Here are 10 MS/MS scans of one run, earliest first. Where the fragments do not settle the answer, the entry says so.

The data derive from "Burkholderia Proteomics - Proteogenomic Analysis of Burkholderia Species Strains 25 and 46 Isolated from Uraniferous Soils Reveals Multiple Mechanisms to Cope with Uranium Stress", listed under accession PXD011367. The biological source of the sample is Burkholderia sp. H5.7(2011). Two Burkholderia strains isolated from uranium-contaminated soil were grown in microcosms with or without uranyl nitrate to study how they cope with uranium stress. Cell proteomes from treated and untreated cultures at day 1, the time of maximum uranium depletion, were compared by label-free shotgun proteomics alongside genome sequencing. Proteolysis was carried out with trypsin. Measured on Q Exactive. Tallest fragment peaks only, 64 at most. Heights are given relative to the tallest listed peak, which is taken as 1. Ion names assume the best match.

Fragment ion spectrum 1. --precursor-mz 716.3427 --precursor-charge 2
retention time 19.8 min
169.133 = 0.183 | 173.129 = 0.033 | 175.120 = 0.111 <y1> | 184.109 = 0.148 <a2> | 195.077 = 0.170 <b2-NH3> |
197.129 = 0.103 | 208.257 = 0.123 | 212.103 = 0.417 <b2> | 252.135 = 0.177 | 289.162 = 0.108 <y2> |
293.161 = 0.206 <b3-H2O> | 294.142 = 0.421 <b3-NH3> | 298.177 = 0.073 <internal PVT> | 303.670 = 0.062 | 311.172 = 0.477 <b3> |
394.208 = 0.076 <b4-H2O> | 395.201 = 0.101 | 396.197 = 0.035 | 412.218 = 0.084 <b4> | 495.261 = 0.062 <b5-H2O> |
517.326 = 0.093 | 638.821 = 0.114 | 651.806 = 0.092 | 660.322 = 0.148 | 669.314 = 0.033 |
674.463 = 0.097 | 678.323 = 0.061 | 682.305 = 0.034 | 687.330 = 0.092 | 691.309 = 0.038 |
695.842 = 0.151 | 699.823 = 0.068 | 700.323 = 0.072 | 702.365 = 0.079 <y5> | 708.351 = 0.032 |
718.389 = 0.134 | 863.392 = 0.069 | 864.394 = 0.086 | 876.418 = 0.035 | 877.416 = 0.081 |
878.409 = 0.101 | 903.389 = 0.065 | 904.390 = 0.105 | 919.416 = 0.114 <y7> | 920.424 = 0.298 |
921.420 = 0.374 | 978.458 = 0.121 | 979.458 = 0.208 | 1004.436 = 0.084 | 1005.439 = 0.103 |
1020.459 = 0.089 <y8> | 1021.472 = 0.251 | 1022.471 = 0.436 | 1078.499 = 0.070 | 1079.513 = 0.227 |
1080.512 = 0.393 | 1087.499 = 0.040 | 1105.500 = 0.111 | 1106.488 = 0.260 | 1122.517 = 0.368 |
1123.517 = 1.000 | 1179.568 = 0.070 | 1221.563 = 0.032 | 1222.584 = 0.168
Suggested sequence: NPVTTGC(+57.02)NQK(+43.01)NR
Confidence: strong, 90%
Calculated mass: 1430.6685 Da | Matched intensity: 27% | Residues whose order the peaks leave open: N1-P2, G6-C7, N8-K10

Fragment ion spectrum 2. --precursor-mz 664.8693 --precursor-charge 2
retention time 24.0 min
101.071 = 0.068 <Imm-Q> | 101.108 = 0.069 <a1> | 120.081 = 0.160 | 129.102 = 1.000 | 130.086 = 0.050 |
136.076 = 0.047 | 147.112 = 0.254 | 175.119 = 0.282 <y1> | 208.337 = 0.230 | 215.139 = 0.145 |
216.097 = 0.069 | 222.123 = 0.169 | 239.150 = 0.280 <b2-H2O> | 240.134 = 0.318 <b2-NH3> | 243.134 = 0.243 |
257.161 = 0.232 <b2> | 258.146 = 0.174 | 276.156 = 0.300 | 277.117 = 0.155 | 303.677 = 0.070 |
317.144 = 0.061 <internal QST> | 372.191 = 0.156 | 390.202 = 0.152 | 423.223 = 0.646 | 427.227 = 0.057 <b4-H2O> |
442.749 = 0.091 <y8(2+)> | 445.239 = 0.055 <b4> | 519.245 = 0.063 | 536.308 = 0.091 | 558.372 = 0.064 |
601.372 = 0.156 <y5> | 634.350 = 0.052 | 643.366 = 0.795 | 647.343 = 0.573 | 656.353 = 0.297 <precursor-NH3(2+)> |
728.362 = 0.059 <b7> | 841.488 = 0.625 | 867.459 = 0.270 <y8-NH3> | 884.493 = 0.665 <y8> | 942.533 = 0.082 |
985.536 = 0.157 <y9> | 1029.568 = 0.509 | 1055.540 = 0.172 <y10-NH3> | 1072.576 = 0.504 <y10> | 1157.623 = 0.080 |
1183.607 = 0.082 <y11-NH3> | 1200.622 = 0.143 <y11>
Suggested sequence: KQSTPADIAAK(+43.01)R
Confidence: strong, 85%
Also possible: other - very weak, 15%
Calculated mass: 1327.7208 Da | Matched intensity: 37% | Residues whose order the peaks leave open: P5-D7, I8-K11

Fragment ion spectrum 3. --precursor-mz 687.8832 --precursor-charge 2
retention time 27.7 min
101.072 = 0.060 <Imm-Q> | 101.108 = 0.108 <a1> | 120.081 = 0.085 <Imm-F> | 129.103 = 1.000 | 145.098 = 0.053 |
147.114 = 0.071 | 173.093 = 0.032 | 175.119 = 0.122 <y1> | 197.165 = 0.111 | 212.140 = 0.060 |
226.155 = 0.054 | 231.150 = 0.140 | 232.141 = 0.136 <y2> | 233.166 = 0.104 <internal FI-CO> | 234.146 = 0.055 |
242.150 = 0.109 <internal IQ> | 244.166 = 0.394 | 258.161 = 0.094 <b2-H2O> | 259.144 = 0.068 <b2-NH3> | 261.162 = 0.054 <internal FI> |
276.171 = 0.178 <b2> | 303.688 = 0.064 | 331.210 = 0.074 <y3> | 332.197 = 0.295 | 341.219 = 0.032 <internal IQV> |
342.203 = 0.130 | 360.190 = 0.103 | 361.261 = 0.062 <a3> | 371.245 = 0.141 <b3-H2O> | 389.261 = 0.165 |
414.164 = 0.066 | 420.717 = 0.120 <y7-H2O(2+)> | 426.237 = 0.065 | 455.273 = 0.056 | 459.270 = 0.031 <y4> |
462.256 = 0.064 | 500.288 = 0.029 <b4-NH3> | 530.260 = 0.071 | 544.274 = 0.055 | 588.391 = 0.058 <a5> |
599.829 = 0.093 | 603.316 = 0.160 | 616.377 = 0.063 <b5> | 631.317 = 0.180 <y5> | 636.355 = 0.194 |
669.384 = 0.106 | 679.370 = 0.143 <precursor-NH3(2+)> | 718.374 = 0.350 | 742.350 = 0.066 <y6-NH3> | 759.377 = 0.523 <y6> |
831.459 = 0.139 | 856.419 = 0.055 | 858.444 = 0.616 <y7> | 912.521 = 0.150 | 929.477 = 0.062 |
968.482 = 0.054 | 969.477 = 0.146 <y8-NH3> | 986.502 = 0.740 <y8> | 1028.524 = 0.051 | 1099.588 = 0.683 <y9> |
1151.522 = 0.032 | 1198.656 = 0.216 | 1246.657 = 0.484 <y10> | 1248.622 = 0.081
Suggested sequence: KFIQVQD(+57.02)QVGR
Confidence: strong, 90%
Calculated mass: 1373.7415 Da | Matched intensity: 52% | Residues whose order the peaks leave open: none

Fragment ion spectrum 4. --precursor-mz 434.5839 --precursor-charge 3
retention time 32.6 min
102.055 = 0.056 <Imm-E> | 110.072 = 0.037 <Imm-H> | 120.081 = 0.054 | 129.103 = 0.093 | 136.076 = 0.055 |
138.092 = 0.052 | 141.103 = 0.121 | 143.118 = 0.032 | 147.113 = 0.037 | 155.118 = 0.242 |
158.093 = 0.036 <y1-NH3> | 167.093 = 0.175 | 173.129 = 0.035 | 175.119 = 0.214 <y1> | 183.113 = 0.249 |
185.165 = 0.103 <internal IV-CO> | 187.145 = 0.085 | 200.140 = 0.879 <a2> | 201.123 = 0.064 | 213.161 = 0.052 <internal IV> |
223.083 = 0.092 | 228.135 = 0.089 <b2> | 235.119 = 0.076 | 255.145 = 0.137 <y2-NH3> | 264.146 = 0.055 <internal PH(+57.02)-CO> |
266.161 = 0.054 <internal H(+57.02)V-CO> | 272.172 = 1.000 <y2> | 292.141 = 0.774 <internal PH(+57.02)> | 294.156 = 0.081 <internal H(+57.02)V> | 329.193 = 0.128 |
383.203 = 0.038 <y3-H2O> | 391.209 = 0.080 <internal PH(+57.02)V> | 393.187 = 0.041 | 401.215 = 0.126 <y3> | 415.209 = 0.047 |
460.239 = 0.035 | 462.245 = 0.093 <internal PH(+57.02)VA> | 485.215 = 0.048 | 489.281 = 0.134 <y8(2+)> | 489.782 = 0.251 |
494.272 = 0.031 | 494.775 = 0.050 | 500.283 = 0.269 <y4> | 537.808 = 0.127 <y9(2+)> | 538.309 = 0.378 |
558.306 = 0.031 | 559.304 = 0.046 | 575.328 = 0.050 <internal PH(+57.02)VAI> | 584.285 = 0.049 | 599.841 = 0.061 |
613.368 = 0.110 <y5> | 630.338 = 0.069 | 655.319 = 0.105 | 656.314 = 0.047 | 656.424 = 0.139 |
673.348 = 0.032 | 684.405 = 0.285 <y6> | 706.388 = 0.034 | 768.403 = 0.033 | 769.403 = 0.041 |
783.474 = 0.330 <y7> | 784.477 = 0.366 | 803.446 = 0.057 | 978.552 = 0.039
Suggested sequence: NLPH(+57.02)VAIVEPR
Confidence: moderate, 75%
Also possible: other - very weak, 25%

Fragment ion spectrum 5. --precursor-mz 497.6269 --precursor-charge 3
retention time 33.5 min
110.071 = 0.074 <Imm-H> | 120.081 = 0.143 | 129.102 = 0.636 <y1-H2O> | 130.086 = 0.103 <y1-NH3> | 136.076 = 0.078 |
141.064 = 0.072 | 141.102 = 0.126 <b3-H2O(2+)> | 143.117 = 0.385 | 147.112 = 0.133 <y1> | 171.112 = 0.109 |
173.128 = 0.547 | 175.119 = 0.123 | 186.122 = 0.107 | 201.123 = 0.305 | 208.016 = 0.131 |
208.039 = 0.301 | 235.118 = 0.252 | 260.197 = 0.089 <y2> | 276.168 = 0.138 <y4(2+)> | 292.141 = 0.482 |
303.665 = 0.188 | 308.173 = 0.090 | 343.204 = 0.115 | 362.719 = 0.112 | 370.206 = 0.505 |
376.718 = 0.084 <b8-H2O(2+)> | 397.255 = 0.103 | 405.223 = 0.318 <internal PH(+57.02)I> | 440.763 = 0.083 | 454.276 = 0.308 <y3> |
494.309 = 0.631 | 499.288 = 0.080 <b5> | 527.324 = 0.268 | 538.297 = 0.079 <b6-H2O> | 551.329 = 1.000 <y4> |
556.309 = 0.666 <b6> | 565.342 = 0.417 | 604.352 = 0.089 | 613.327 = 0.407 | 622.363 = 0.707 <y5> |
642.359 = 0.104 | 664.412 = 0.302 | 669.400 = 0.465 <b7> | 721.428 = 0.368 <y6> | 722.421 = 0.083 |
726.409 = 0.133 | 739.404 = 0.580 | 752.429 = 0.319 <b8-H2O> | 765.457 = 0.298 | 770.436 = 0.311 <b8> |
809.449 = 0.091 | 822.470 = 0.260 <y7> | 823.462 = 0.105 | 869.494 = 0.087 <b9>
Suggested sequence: KAVEAGLTVAPH(+57.02)IK
Confidence: moderate, 70%
Also possible: other - very weak, 30%

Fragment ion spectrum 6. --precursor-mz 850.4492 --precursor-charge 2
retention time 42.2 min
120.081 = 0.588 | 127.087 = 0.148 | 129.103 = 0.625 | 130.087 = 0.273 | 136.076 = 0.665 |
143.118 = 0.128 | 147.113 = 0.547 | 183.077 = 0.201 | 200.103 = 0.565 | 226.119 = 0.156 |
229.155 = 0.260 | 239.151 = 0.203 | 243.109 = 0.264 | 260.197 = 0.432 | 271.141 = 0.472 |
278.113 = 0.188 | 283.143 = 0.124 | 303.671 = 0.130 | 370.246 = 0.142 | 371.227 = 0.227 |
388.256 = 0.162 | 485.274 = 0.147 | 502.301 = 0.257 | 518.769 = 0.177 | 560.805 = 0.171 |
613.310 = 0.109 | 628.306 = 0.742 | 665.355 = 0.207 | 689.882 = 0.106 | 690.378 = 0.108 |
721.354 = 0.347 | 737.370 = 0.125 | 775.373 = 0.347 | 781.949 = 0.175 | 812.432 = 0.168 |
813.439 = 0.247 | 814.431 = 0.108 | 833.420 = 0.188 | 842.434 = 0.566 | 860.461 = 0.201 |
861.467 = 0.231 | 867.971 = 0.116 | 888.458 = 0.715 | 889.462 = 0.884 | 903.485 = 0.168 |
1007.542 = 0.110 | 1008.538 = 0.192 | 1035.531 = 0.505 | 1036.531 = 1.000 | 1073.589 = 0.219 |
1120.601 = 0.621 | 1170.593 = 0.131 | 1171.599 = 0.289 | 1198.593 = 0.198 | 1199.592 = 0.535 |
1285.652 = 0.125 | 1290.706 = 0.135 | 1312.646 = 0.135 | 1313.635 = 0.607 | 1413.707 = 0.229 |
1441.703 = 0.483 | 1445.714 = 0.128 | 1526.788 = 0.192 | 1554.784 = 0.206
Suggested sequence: unknown

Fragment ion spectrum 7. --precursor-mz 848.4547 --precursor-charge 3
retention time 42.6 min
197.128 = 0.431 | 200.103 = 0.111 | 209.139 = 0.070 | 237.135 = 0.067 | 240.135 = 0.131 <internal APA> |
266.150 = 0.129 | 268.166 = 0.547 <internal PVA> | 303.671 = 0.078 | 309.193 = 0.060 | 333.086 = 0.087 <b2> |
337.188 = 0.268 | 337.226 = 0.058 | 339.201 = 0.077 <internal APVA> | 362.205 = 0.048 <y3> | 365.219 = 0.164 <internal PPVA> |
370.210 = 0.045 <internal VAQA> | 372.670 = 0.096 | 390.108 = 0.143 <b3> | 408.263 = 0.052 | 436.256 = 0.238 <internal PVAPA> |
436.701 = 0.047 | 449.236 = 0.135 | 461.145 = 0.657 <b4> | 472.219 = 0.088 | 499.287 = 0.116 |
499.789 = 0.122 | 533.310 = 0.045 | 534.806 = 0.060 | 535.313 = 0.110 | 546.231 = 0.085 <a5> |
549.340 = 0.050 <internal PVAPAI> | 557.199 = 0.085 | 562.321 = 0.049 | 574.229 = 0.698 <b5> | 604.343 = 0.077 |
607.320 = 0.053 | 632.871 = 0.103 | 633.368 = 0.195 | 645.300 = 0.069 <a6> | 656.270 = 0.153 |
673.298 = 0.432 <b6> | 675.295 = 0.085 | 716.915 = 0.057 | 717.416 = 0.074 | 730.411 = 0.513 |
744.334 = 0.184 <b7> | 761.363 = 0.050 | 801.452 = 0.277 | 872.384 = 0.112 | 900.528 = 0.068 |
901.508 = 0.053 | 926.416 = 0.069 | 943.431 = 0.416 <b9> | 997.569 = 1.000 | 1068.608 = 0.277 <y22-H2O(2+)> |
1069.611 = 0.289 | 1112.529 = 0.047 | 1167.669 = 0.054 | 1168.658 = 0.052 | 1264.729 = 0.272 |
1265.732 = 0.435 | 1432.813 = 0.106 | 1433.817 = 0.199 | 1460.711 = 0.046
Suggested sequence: C(+57.02)D(+57.02)GALVAQAPQPPVAPVAPAITSQK
Confidence: very weak, 25%
Also possible: (+57.02)-C(+57.02)DGALVAQAPQPPVAPVAPAITSQK - very weak, 10%; other - moderate, 65%
The doubt is over which residue is modified.

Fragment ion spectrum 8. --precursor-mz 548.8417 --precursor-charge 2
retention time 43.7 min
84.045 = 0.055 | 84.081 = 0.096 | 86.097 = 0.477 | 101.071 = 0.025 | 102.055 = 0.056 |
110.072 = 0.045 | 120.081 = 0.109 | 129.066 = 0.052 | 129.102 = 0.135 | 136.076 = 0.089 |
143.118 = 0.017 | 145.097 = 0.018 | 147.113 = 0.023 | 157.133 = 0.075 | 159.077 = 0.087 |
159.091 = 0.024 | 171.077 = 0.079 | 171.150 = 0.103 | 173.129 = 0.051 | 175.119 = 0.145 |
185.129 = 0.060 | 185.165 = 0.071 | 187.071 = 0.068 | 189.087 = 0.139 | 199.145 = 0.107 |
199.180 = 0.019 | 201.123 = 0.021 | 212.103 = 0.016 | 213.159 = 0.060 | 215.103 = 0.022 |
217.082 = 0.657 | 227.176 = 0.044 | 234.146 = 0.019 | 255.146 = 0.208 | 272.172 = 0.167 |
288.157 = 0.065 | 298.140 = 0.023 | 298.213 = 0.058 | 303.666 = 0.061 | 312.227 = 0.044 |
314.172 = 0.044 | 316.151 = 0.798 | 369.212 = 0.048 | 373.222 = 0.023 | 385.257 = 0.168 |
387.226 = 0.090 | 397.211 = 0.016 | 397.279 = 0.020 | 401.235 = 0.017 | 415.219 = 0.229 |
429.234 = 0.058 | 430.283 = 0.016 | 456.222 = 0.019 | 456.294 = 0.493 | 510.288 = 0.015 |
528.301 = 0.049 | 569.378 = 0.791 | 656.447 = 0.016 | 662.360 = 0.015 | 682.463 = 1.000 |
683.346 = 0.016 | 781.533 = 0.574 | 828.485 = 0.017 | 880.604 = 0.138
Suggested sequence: no peptide assigned

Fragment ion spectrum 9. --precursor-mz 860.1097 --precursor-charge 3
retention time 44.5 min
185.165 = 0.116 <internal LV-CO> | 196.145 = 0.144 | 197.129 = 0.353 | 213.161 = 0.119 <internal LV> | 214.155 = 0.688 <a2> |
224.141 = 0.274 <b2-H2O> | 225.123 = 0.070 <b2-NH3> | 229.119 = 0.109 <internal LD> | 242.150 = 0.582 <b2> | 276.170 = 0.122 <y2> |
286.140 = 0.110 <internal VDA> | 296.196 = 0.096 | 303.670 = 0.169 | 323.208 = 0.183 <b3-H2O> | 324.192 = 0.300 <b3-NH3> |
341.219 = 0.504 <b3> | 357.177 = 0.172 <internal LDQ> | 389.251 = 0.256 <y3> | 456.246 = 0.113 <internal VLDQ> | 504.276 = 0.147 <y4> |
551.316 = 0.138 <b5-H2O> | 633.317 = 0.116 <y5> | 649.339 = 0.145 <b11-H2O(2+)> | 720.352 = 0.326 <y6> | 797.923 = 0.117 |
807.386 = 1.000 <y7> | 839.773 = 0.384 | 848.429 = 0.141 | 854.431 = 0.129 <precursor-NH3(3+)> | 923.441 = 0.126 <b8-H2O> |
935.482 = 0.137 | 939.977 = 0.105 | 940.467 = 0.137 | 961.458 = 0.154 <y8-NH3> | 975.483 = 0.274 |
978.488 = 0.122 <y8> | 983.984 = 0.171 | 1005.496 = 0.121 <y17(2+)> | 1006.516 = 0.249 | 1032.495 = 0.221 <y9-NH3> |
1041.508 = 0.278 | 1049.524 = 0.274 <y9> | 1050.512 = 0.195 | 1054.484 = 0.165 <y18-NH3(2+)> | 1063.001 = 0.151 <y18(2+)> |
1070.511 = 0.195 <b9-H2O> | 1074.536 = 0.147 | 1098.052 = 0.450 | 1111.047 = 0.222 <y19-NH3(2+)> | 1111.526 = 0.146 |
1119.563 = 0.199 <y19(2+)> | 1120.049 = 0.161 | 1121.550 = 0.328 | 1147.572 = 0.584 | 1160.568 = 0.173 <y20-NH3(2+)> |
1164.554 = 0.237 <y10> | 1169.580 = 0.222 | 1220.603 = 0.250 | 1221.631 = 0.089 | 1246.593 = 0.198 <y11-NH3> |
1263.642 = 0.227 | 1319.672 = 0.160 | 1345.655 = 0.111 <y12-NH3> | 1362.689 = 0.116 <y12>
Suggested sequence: QLVLDQEDFKVVDAK(+43.01)SSEDLTR
Confidence: moderate, 70%
Also possible: QLVLDQEDFK(+43.01)VVDAKSSEDLTR - very weak, 15%; other - very weak, 15%
The doubt is over which residue is modified.

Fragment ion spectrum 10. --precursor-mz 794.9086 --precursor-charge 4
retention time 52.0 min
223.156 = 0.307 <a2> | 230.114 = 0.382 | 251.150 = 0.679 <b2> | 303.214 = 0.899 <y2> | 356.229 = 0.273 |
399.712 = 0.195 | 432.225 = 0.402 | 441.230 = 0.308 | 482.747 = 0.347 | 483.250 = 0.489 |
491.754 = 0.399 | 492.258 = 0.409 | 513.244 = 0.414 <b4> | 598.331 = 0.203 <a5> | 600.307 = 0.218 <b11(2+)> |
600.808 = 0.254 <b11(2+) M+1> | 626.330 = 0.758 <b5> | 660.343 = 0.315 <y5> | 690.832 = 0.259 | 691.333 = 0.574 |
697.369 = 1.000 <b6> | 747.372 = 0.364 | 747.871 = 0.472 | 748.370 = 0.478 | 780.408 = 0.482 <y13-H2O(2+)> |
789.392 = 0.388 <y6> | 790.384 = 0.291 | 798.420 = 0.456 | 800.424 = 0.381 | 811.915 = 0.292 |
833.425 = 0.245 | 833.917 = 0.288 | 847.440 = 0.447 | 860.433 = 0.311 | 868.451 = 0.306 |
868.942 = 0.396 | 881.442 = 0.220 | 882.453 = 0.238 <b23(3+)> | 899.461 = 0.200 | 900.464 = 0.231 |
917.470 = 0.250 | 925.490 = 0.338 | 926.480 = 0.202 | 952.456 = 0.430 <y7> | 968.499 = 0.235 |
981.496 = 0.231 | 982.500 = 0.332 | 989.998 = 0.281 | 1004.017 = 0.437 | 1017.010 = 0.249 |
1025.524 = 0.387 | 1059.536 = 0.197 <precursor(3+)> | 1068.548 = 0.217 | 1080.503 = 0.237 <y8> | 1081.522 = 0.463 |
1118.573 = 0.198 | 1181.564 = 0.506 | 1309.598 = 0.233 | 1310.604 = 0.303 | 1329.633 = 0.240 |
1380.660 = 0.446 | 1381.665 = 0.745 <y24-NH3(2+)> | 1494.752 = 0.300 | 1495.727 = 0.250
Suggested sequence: HLFDIAVSTQSE(+14.02)WAKVAQAQYEQNDKR
Confidence: very weak, 25%
Also possible: HLFDIAVSTQSEWAK(+14.02)VAQAQYEQNDKR - very weak, 10%; other - moderate, 65%
The doubt is over which residue is modified.